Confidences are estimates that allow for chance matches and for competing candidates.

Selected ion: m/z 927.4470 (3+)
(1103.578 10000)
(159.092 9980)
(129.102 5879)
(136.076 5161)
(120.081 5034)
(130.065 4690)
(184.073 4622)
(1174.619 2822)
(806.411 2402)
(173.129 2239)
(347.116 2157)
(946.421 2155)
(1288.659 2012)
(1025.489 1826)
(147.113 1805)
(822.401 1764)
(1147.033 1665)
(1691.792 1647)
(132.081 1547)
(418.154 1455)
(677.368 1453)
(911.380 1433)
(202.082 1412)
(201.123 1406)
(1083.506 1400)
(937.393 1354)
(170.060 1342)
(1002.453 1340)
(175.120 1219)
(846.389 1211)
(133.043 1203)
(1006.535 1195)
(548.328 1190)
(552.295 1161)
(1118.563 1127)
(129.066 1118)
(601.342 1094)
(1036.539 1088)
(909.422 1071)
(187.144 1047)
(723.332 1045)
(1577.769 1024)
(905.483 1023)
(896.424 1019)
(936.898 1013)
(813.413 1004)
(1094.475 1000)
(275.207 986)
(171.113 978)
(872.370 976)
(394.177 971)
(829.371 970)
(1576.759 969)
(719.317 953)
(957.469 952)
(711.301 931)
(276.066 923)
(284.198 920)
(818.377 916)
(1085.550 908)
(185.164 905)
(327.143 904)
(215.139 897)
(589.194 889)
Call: ASM(ox)QWVVGPSYFVEFTIVETVC(cam)SK (probable, 90%)
Elemental formula: C127H190N28O38S2; Mass error: -1.6 ppm; Bonds covered: 7 of 23; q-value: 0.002
Matched peaks: 120.081 F immonium | 129.102 y1-18 | 133.043 C(cam) immonium | 136.076 Y immonium | 147.113 y1 | 159.092 W immonium | 394.177 y3 | 719.317 b6 | 723.332 y6 | 818.377 b7 | 822.401 y7 | 896.424 y15-17^2 | 1036.539 y9

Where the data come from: Sample species: Dicentrarchus labrax. Conditions of this sample: material: blood serum. The digestion used trypsin. The instrument was Orbitrap Exploris 480.